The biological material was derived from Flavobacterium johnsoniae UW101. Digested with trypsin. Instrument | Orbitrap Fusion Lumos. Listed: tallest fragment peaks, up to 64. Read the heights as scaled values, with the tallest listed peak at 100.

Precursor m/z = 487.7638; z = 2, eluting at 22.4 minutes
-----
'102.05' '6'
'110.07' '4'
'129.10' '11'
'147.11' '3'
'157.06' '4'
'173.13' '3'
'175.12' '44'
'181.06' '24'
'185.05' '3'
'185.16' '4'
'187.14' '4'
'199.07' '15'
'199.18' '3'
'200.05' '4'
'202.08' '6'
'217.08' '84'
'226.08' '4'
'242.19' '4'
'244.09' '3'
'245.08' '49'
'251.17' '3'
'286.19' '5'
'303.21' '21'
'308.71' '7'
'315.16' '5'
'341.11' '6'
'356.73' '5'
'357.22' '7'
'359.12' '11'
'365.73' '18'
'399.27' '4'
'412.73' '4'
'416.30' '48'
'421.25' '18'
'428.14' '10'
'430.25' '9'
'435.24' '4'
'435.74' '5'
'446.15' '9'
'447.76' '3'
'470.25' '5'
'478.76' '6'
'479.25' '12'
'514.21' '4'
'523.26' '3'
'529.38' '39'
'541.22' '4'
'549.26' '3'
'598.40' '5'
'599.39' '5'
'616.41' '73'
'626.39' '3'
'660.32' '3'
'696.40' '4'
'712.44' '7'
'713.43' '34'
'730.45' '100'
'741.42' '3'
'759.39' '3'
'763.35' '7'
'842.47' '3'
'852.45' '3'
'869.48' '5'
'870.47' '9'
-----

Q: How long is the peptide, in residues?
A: The peptide is 8 residues long.

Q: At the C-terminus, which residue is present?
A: R (arginine).

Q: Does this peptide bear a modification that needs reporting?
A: Negative.

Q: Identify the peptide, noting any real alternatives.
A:
#1 DENSLLKR (very strong)

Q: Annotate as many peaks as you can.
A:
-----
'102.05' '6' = E immonium
'110.07' '4' = n/a
'129.10' '11' = n/a
'147.11' '3' = n/a
'157.06' '4' = n/a
'173.13' '3' = n/a
'175.12' '44' = y1
'181.06' '24' = n/a
'185.05' '3' = n/a
'185.16' '4' = n/a
'187.14' '4' = n/a
'199.07' '15' = n/a
'199.18' '3' = n/a
'200.05' '4' = n/a
'202.08' '6' = int NS
'217.08' '84' = a2
'226.08' '4' = int EN-H2O
'242.19' '4' = int LK
'244.09' '3' = int EN
'245.08' '49' = b2
'251.17' '3' = n/a
'286.19' '5' = y2-NH3
'303.21' '21' = y2
'308.71' '7' = y5²⁺
'315.16' '5' = int NSL
'341.11' '6' = b3-H2O
'356.73' '5' = y6-H2O²⁺
'357.22' '7' = y6-NH3²⁺
'359.12' '11' = b3
'365.73' '18' = y6²⁺
'399.27' '4' = y3-NH3
'412.73' '4' = n/a
'416.30' '48' = y3
'421.25' '18' = y7-H2O²⁺
'428.14' '10' = b4-H2O
'430.25' '9' = y7²⁺
'435.24' '4' = n/a
'435.74' '5' = n/a
'446.15' '9' = b4
'447.76' '3' = n/a
'470.25' '5' = n/a
'478.76' '6' = precursor-H2O²⁺
'479.25' '12' = precursor-NH3²⁺
'514.21' '4' = n/a
'523.26' '3' = n/a
'529.38' '39' = y4
'541.22' '4' = b5-H2O
'549.26' '3' = n/a
'598.40' '5' = y5-H2O
'599.39' '5' = y5-NH3
'616.41' '73' = y5
'626.39' '3' = n/a
'660.32' '3' = n/a
'696.40' '4' = n/a
'712.44' '7' = y6-H2O
'713.43' '34' = y6-NH3
'730.45' '100' = y6
'741.42' '3' = n/a
'759.39' '3' = n/a
'763.35' '7' = n/a
'842.47' '3' = y7-NH3
'852.45' '3' = n/a
'869.48' '5' = n/a
'870.47' '9' = n/a
-----

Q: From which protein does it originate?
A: DNA-directed RNA polymerase subunit beta' (rpoC, A5FIJ4), residues 1326 to 1333.

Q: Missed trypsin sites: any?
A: The count is 1, after K7.

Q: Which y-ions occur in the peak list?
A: y1, y2, y3, y4, y5, y6 and y7.

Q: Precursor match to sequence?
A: Calculated m/z 487.7669 implies an error of -6.4 ppm.